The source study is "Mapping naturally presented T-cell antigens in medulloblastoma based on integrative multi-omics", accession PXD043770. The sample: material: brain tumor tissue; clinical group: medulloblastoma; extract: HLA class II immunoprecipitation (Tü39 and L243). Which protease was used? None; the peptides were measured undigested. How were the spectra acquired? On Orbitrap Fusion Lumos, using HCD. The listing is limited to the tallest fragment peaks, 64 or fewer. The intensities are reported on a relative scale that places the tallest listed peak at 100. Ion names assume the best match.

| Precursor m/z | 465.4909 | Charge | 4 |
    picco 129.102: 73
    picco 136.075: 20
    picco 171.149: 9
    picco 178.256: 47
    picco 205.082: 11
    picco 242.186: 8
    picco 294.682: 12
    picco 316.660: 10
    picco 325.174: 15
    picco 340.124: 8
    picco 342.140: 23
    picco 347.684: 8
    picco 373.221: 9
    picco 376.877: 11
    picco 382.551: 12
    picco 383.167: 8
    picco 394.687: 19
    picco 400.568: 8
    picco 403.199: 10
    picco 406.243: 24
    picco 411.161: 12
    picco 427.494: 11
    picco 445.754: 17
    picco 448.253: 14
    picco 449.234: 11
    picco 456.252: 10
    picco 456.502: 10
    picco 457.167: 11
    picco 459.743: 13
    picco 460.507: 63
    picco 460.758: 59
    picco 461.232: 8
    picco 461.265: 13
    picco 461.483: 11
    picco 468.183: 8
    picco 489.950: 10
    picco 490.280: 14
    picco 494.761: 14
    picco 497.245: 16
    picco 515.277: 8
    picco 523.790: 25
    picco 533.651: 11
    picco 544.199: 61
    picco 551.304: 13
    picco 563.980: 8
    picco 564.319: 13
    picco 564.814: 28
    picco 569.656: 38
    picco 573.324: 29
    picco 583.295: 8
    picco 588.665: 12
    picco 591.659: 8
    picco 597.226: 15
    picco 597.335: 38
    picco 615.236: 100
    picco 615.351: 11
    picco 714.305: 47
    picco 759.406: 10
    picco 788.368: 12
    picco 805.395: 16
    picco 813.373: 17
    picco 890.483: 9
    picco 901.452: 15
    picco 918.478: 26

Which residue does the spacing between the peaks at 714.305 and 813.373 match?
A difference of 99.068 is observed; it matches valine (V), residue mass 99.068.

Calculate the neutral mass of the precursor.
1857.934 Da, obtained as 4 × (m/z − 1.00728).

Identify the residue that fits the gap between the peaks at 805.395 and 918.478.
With a residue mass of 113.084, leucine or isoleucine (L/I) matches the gap of 113.083.

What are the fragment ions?
136.075 → imm. Y
205.082 → y2
242.186 → int IK
340.124 → int SDH
342.140 → y3
382.551 → b9+++
394.687 → b6-NH3++
403.199 → b6++
411.161 → int ASDH
449.234 → y12+++
457.167 → y4
459.743 → b7++
461.232 → parent-NH3++++
461.483 → parent-NH3++++ 13C
497.245 → b4-NH3
515.277 → b8-NH3++
523.790 → b8++
544.199 → y5
564.319 → b9-H2O++
564.814 → b9-NH3++
573.324 → b9++
583.295 → y11-NH3++
597.226 → y6-H2O
615.236 → y6
714.305 → y7
759.406 → b13++
788.368 → b6-NH3
805.395 → b6
813.373 → y8
890.483 → a7
901.452 → b7-NH3
918.478 → b7

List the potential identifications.
KRDNYQIKVVASDHGE
Confidence: 99%